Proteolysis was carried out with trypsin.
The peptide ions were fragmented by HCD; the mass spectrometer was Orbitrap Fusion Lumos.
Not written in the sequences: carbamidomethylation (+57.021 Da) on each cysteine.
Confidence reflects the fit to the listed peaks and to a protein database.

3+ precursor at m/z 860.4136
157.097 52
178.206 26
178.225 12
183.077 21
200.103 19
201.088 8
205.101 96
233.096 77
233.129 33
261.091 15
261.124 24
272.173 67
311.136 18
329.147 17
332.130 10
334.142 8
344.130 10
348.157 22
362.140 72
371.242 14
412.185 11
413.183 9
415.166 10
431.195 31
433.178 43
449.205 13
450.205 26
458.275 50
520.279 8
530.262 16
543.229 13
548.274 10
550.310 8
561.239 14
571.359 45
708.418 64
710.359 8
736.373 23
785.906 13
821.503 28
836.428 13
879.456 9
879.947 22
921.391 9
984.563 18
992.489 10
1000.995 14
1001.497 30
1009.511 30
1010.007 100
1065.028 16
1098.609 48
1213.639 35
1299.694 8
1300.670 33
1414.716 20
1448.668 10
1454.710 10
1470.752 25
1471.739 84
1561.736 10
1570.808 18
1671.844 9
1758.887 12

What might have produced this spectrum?
TMEAQPYSTVGNSN(deam)NYLHLSVPR 0.95

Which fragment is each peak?
1010.007: y18++
205.101: a2
1471.739: y13
233.096: b2
362.140: b3
272.173: y2
708.418: y6
157.097: int. VG
458.275: y4
1098.609: y9
571.359: y5
433.178: b4
1213.639: y10
233.129: int. PY-CO
1300.670: y11
1001.497: y18-NH3++
821.503: y7
261.124: int. PY
736.373: y13++
879.947: y16++
348.157: int. PYS
183.077: int. EA-H2O
1414.716: y12
200.103: int. AQ
1570.808: y14
311.136: int. EAQ-H2O
984.563: y8
329.147: int. EAQ
1065.028: y19-H2O++
261.091: int. ME
561.239: b5
1000.995: y18-H2O++
371.242: y3
785.906: y14++
836.428: y15++
543.229: b5-H2O
449.205: int. PYST
1758.887: y16
344.130: b3-H2O
1454.710: y13-NH3
332.130: int. MEA
548.274: int. PYSTV
415.166: b4-H2O
1671.844: y15
201.088: int. EA
334.142: a3

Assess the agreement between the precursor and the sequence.
Expected m/z 860.4113; deviation +2.6 ppm.